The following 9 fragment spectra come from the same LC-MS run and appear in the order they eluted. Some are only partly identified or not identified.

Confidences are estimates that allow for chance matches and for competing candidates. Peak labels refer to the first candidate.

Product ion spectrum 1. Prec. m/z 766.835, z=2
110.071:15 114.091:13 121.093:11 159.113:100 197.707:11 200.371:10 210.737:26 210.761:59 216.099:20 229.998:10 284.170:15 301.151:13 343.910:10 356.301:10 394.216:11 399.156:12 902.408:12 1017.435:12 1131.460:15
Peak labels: 110.07 H immonium; 159.11 a2; 216.10 int NT; 284.17 y2; 301.15 b3; 902.41 y7; 1017.44 y8; 1131.46 y9
Best match: SVNTNDMTEEQHK
Probability: 90%
Bonds covered: 5 of 12

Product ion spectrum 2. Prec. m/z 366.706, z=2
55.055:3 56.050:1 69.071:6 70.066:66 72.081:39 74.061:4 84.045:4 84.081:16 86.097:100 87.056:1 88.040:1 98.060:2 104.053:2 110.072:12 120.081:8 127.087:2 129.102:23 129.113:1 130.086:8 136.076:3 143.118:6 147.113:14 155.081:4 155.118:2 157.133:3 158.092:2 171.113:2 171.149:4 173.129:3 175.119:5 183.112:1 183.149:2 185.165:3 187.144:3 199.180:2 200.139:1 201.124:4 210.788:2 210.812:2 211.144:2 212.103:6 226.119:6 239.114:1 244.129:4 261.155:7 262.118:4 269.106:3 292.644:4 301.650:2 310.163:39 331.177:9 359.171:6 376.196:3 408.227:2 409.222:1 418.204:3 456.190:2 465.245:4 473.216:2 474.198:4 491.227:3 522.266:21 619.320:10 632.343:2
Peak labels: 70.07 P immonium; 84.08 K-NH3 immonium; 86.10 L/I immonium; 87.06 N immonium; 120.08 F immonium; 127.09 int PG-CO; 129.10 y1-H2O; 130.09 y1-NH3; 147.11 y1; 155.08 int PG; 183.15 a2; 211.14 b2; 212.10 int PGG; 244.13 y2-NH3; 261.16 y2; 262.12 int FN; 301.65 y6-NH3 2+; 310.16 y6 2+; 359.17 int PGGF; 408.23 y3; 465.25 y4; 473.22 int PGGFN; 522.27 y5; 619.32 y6
Best match: IPGGFNK
Probability: 95%
Bonds covered: 6 of 6

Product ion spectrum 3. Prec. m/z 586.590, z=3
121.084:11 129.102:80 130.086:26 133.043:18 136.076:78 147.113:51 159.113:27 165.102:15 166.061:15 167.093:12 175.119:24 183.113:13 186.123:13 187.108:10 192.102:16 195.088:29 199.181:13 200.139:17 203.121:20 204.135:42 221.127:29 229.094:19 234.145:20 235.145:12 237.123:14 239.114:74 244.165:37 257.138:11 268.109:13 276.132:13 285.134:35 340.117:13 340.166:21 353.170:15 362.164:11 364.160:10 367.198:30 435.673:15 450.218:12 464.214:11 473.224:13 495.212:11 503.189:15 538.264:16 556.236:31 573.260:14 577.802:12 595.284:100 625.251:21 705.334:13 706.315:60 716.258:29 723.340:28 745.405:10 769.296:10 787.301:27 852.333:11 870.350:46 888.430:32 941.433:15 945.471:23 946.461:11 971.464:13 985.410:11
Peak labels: 129.10 y1-H2O; 130.09 y1-NH3; 133.04 C(cam) immonium; 136.08 Y immonium; 147.11 y1; 186.12 y2-H2O; 187.11 y2-NH3; 204.14 y2; 229.09 int GGN; 239.11 b2; 276.13 int FQ; 340.17 b3; 367.20 y3; 435.67 b8-H2O 2+; 464.21 y4-NH3; 538.26 y5; 556.24 b5; 595.28 y6; 706.32 y7-NH3; 716.26 b6; 723.34 y7; 769.30 b7-H2O; 787.30 b7; 870.35 b8-H2O; 971.46 y9
Best match: THTTDC(cam)ATFQGGNYGK
Probability: 99%
Bonds covered: 11 of 15

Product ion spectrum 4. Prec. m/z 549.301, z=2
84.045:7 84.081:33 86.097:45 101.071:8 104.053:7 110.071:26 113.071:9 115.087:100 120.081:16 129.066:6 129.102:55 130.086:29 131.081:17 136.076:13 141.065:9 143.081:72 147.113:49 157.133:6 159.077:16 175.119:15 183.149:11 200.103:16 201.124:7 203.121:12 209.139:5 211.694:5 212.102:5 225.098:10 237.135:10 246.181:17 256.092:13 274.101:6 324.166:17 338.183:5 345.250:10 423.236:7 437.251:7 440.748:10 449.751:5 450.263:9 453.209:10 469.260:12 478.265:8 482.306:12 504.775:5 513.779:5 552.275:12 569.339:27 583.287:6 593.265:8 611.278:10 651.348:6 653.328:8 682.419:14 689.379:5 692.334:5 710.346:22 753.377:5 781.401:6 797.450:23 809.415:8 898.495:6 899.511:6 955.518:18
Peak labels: 84.08 K-NH3 immonium; 86.10 L/I immonium; 101.07 int AG-CO; 110.07 H immonium; 115.09 a2; 129.07 int AG; 129.10 y1-H2O; 130.09 y1-NH3; 131.08 int GT-CO; 141.07 int GT-H2O; 143.08 b2; 147.11 y1; 159.08 int GT; 200.10 b3; 201.12 int LS; 209.14 int HV-CO; 225.10 int SH; 237.14 int HV; 246.18 y2; 256.09 int GTD-H2O; 274.10 int GTD; 324.17 int SHV; 338.18 int LSH; 345.25 y3; 423.24 int SHVV; 437.25 int LSHV; 440.75 y8-H2O 2+; 449.75 y8 2+; 453.21 int DLSH; 469.26 y9-H2O 2+; 478.27 y9 2+; 482.31 y4; 504.78 y10-H2O 2+; 513.78 y10 2+; 569.34 y5; 682.42 y6; 797.45 y7; 898.50 y8; 955.52 y9
Best match: AAGTDLSHVVK
Probability: 99%
Bonds covered: 10 of 10

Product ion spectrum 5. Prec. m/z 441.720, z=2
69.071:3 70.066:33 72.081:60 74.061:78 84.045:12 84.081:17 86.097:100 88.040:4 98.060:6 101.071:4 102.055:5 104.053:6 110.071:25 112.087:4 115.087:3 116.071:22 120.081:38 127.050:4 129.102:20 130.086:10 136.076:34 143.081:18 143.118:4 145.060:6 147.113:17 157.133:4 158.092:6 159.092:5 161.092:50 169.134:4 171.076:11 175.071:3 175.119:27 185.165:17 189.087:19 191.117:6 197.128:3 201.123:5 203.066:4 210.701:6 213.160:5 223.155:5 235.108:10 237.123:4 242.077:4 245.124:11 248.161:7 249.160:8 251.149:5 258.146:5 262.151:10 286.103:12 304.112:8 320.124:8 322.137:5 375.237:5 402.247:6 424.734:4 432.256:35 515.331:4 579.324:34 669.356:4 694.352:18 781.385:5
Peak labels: 74.06 a1; 86.10 L/I immonium; 88.04 D immonium; 112.09 R-NH3 immonium; 120.08 F immonium; 158.09 y1-NH3; 161.09 a2; 171.08 b2-H2O; 175.07 int SD-CO; 175.12 y1; 189.09 b2; 201.12 int IS; 203.07 int SD; 245.12 y2-NH3; 258.15 int GIS; 262.15 y2; 286.10 b3-H2O; 304.11 b3; 320.12 int DFG; 375.24 y3; 432.26 y4; 579.32 y5; 694.35 y6; 781.39 y7
Best match: TSDFGISR
Probability: 98%
Bonds covered: 7 of 7

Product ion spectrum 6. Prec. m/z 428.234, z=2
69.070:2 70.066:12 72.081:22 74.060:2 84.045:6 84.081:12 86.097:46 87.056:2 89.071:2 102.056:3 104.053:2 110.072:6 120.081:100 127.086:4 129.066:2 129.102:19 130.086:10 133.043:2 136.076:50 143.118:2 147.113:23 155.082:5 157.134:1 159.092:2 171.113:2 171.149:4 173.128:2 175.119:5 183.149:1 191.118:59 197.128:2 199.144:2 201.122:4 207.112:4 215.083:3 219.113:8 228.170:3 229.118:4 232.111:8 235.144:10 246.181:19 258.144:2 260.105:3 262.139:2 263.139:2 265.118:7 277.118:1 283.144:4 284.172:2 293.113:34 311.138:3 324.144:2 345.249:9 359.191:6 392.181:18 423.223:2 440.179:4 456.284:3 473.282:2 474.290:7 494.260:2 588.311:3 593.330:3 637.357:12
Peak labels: 72.08 V immonium; 84.05 E-H2O immonium; 84.08 K-NH3 immonium; 102.06 E immonium; 120.08 F immonium; 129.10 y1-H2O; 130.09 y1-NH3; 136.08 Y immonium; 147.11 y1; 171.15 int VV-CO; 191.12 a2; 199.14 int VV; 201.12 int EV-CO; 219.11 b2; 228.17 y2-H2O; 229.12 int EV; 246.18 y2; 265.12 int YE-CO; 283.14 int FY-CO; 293.11 int YE; 311.14 int FY; 345.25 y3; 392.18 int YEV; 440.18 int FYE; 456.28 y4-H2O; 474.29 y4; 637.36 y5
Best match: AFYEVVK
Probability: 80%
Not ruled out: other (prob. 20%)

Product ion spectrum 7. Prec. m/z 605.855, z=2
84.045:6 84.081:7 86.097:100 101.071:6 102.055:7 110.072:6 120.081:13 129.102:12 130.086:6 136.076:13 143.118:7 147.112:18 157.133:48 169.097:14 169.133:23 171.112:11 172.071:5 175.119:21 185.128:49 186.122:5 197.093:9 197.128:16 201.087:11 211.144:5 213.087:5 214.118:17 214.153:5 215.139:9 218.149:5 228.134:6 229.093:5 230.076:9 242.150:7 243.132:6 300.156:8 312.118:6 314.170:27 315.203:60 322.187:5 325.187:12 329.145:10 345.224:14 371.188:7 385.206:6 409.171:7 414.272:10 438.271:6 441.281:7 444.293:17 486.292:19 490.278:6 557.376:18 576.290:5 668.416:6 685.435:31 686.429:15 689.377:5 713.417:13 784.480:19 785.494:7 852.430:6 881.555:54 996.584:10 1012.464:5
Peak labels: 84.05 E-H2O immonium; 84.08 K-NH3 immonium; 86.10 L/I immonium; 101.07 Q immonium; 102.06 E immonium; 129.10 y1-H2O; 130.09 y1-NH3; 147.11 y1; 157.13 a2; 185.13 b2; 300.16 int ELG; 314.17 b3; 486.29 y4
Best match: IAELGIQELPK
Probability: 35%
Not ruled out: other (prob. 65%)

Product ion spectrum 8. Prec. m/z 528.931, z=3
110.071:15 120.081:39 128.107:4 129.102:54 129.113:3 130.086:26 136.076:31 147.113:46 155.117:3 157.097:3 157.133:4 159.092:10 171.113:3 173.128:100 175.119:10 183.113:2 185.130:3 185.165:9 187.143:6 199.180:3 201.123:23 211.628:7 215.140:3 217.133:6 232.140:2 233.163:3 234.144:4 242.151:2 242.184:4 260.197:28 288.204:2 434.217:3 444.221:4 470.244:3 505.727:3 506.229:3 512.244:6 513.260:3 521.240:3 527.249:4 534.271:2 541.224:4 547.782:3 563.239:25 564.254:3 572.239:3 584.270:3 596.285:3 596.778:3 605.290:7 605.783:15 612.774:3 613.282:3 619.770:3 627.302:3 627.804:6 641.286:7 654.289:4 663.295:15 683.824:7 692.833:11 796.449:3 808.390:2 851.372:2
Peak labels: nothing assigned
Best match: none found

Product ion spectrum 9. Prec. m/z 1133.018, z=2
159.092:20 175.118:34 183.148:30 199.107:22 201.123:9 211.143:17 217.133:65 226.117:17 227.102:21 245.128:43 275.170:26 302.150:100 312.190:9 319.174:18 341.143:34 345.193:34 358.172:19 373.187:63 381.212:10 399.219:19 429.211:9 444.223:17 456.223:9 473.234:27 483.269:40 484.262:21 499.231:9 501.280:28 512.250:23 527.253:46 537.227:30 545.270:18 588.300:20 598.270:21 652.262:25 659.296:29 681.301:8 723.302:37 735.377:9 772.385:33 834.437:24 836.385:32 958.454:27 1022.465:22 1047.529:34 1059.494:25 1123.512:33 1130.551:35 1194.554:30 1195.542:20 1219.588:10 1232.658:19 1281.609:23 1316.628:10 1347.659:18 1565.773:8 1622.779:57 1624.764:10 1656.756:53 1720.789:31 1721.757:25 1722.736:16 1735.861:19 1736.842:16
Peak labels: 159.09 W immonium; 201.12 y2-NH3; 275.17 y3; 302.15 int PFG; 373.19 int PFGA; 456.22 b5-H2O; 473.23 y5-CH4SO; 527.25 b6-H2O; 537.23 y5; 545.27 b6; 652.26 y6; 723.30 y7; 772.39 y8-CH4SO; 836.39 y8; 1022.47 y9; 1123.51 y10; 1130.55 y11-CH4SO; 1194.55 y11; 1316.63 y12-CH4SO; 1720.79 y15
Best match: ATPFGAPENWATWLADM(ox)DGAK
Probability: 90%
Bonds covered: 9 of 20

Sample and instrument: Multi-omics study (metagenomics, metatranscriptomics, metabolomics and metaproteomics) of fecal microbiomes from people with Parkinson's disease, people with idiopathic REM sleep behaviour disorder (a prodrome of Parkinson's disease) and healthy controls. These runs are label-free metaproteomics of stool samples, aimed at functional differences of the gut microbiome between the groups. Conditions of this sample: organism: human gut metagenome; material: feces. The digest was prepared with trypsin. The instrument was Q Exactive HF.